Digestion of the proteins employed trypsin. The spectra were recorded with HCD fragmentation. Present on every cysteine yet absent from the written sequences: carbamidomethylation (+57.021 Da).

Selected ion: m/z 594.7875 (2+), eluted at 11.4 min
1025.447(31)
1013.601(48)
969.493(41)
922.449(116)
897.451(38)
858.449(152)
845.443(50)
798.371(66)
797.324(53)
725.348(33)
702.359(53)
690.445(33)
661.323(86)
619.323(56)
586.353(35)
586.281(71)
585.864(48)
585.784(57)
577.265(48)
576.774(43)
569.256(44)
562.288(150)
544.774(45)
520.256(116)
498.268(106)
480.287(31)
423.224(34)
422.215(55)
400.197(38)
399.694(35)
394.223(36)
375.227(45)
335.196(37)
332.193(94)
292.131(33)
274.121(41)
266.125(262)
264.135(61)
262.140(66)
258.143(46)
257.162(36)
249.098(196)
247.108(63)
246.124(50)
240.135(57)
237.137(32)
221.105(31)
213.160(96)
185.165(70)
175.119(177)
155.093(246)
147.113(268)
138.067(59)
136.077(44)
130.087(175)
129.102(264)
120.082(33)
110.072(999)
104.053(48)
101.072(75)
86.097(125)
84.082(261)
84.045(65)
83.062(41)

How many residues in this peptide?
The peptide has 10 residues.

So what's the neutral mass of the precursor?
First m/z − 1.00728, then × 2: 1187.560 Da.

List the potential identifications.
QYVHNGDLDK (prob. 0.99)

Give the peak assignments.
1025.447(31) [b9-NH3]
1013.601(48) [?]
969.493(41) [?]
922.449(116) [?]
897.451(38) [y8]
858.449(152) [?]
845.443(50) [?]
798.371(66) [y7]
797.324(53) [b7-NH3]
725.348(33) [?]
702.359(53) [?]
690.445(33) [?]
661.323(86) [y6]
619.323(56) [?]
586.353(35) [?]
586.281(71) [prec-NH3++]
585.864(48) [?]
585.784(57) [prec-H2O++]
577.265(48) [?]
576.774(43) [?]
569.256(44) [?]
562.288(150) [?]
544.774(45) [?]
520.256(116) [?]
498.268(106) [?]
480.287(31) [?]
423.224(34) [?]
422.215(55) [?]
400.197(38) [?]
399.694(35) [y7++]
394.223(36) [?]
375.227(45) [y3]
335.196(37) [?]
332.193(94) [?]
292.131(33) [b2]
274.121(41) [b2-H2O]
266.125(262) [?]
264.135(61) [a2]
262.140(66) [y2]
258.143(46) [?]
257.162(36) [?]
249.098(196) [?]
247.108(63) [?]
246.124(50) [?]
240.135(57) [?]
237.137(32) [?]
221.105(31) [?]
213.160(96) [?]
185.165(70) [?]
175.119(177) [?]
155.093(246) [?]
147.113(268) [y1]
138.067(59) [?]
136.077(44) [Imm-Y]
130.087(175) [y1-NH3]
129.102(264) [y1-H2O]
120.082(33) [?]
110.072(999) [Imm-H]
104.053(48) [?]
101.072(75) [a1]
86.097(125) [Imm-L/I]
84.082(261) [Imm-K-NH3]
84.045(65) [Imm-Q-NH3]
83.062(41) [?]

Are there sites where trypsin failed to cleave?
The peptide contains none.

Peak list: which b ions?
b2.